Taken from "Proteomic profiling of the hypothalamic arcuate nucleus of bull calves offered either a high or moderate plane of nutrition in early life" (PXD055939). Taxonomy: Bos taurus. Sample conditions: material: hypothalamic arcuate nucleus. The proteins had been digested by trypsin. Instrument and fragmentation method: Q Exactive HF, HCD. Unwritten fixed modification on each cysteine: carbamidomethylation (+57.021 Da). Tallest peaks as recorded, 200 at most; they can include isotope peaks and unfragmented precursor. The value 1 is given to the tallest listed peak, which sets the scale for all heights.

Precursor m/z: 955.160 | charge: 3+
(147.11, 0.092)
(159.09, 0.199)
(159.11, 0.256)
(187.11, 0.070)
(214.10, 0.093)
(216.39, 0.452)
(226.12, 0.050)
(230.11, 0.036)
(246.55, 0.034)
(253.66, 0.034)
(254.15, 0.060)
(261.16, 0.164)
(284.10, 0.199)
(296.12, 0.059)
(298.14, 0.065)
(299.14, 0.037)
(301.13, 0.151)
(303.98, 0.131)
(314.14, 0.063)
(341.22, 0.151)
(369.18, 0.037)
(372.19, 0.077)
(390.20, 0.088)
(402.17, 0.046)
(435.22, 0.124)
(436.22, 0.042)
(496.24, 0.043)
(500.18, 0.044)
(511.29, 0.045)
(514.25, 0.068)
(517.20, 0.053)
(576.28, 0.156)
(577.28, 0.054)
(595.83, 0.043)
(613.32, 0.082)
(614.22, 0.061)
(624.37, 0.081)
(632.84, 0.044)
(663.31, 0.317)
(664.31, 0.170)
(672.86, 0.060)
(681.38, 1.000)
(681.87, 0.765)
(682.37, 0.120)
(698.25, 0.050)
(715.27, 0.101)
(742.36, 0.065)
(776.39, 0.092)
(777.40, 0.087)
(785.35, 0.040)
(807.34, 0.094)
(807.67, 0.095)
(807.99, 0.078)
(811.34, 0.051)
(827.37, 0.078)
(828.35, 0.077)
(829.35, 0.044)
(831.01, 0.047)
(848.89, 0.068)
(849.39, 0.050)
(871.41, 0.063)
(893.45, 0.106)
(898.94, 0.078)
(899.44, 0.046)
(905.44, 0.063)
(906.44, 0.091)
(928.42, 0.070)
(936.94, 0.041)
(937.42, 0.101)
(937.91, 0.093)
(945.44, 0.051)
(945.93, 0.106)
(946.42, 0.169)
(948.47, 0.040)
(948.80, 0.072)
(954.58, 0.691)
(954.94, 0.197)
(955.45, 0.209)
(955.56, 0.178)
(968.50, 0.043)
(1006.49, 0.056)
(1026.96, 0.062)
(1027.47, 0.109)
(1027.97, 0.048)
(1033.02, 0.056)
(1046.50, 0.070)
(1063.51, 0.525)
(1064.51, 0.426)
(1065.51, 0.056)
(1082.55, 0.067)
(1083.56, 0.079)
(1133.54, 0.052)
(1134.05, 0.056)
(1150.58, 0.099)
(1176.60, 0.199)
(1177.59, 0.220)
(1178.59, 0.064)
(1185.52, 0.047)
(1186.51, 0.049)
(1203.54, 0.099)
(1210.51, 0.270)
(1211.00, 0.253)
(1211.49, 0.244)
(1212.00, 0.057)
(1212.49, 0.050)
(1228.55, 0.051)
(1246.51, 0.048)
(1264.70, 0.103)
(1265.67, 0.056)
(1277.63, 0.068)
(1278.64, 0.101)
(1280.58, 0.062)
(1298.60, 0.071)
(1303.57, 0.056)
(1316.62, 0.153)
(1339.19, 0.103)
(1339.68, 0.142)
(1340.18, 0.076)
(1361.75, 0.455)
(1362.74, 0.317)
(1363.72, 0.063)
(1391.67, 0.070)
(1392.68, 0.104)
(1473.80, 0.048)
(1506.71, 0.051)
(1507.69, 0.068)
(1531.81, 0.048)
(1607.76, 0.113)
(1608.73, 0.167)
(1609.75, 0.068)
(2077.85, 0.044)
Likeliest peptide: SVPSETVVEESSTGLPPVTDENHIIVK (90%)
Theoretical neutral mass: 2862.4498 Da; Share of listed intensity explained: 24%; Cleavages seen: 7 of 26; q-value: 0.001; Protein match: Microtubule-associated protein (MAP2, F1MEW3); Measured neutral mass: 2862.458 Da; Order not fixed by the main ion series: S1-V2, P3-V7, E10-L15, P17-V26
Peaks accounted for:
* 681.38 = y12^2
* 681.87 = y12^2+i
* 1361.75 = y12
* 1362.74 = y12+i
* 159.11 = a2
* 1339.19 = y25^2
* 1264.70 = y11
* 147.11 = y1
* 613.32 = int. PSETVV
* 187.11 = b2
* 514.25 = int. PSETV
* 1082.55 = y20^2
* 314.14 = int. PSE
* 672.86 = y12-NH3^2
* 296.12 = int. PSE-H2O
* 1033.02 = y19^2
* 632.84 = y11^2
* 968.50 = y18^2
Looks chimeric with: WNTDNTLGTEISWENK (2+, m/z 954.44): y2 261.16, b2 301.13, y3 390.20, b3 402.17, y4 576.28, y5 663.31, y6 776.39, y7 905.44, y8 1006.49, y9 1063.51, y11 1277.63, y13 1506.71, y14 1607.76